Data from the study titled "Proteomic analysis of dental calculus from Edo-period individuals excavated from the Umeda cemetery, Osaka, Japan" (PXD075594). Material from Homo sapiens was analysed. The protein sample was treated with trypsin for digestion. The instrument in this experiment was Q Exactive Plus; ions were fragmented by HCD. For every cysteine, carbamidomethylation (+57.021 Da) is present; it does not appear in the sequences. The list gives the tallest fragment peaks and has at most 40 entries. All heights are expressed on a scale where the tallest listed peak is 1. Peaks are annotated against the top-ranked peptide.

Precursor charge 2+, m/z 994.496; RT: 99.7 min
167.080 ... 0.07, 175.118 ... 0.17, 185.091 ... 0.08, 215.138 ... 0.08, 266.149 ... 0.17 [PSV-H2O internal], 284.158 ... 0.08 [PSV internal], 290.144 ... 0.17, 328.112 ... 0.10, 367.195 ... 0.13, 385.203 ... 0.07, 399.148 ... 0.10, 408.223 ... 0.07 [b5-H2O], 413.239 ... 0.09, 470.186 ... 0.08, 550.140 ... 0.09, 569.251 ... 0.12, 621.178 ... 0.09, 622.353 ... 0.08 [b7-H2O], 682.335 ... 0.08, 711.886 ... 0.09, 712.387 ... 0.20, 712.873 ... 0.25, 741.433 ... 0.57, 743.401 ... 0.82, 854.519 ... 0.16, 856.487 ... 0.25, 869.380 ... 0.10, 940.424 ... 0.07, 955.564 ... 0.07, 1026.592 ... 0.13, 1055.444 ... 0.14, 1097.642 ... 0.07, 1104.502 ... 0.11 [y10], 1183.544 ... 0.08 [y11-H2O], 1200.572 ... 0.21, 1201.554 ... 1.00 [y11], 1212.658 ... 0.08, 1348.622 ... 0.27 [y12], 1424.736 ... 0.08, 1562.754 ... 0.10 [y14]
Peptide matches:
  AAPSVTLFPPSSEELQ[Deamidated]AN[Deamidated]K (50%)
Precursor neutral mass: 1986.977 Da